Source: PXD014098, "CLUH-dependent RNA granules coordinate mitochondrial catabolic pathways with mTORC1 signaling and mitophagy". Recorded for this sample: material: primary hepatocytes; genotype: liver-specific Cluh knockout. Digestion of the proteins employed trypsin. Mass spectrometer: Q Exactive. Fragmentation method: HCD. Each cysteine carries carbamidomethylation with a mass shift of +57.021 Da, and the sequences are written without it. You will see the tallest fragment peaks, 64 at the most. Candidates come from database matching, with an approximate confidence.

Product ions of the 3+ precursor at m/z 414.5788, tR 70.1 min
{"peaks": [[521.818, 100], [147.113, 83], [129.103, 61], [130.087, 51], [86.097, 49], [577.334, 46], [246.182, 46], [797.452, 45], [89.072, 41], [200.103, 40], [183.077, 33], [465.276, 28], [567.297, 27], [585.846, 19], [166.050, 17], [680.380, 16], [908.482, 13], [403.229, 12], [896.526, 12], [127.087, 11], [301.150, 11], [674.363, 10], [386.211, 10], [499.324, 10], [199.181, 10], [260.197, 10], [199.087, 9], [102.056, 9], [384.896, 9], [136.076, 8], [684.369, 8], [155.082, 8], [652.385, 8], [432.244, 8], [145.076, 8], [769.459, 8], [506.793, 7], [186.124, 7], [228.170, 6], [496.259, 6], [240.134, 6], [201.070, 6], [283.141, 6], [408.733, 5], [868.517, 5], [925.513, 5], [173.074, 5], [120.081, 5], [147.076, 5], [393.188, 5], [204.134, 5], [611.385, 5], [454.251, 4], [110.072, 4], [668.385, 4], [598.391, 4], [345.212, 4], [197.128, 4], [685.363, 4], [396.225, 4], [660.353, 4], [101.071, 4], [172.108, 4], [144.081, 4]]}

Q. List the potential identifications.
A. AQLLRVEGEVK
Estimated probability: 0.99
Alternatives: nothing close

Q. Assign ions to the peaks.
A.
imm. L/I 86.097
imm. Q 101.071
imm. E 102.056
y1-H2O+ 129.103
y1-NH3+ 130.087
y1+ 147.113
a2+ 172.108
b2-NH3+ 183.077
b2+ 200.103
y2-H2O+ 228.170
y2+ 246.182
y7++ 408.733
y4+ 432.244
y8++ 465.276
y9++ 521.818
y10-NH3++ 577.334
y10++ 585.846
y6+ 660.353

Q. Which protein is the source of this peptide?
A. NLR family member X1 (Nlrx1, Q3TL44), residues 954 to 964.

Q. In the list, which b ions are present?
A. b2.

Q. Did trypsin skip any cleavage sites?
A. 1, on the C-terminal side of R5.